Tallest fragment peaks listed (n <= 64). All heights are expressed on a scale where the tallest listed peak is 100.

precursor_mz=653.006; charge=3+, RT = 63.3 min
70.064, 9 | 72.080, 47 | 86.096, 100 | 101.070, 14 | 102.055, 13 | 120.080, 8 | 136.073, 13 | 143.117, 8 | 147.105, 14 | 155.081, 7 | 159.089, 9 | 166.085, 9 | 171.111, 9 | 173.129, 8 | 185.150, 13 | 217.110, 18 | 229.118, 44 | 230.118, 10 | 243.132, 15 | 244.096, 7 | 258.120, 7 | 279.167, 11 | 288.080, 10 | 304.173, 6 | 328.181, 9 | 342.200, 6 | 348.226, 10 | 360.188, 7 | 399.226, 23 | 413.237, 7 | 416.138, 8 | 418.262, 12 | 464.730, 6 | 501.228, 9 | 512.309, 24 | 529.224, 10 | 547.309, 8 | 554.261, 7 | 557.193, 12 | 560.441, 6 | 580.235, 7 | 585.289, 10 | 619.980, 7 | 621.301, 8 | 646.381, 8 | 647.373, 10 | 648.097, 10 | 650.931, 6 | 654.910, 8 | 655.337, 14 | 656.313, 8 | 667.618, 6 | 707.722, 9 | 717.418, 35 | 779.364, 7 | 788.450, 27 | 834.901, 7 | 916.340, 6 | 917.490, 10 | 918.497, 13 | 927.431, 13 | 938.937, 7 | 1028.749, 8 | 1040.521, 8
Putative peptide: VEVAIGDDQLEAAVEAISK
Confidence: 0.99
Mods: none
Chemical formula: C84H141N21O32
Bond coverage: 12 of 18
Measured neutral mass: 1955.996 Da
Order not fixed by the main ion series: G6-Q9, A16-K19
Ions assigned: y4 (418.26), y5 (547.31), y6 (646.38), y7 (717.42), y8 (788.45), y9 (917.49), y18+++ (619.98), b2 (229.12), b3 (328.18), b4 (399.23), b5 (512.31), b9 (927.43), b10 (1040.52), int(VA-CO) (143.12), int(VA) (171.11), int(LE) (243.13), int(GDD) (288.08), int(EVAI) (413.24), int(GDDQ) (416.14), V immonium (72.08), L/I immonium (86.10), Q immonium (101.07), E immonium (102.06)

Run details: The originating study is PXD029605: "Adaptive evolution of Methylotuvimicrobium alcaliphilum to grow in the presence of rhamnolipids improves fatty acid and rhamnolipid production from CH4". Organism of origin: Methylotuvimicrobium alcaliphilum 20Z. Conditions of this sample: material: cells; medium: Pi medium with methane. Enzyme: trypsin. Measurements were performed with 6550 iFunnel Q-TOF LC/MS as the instrument.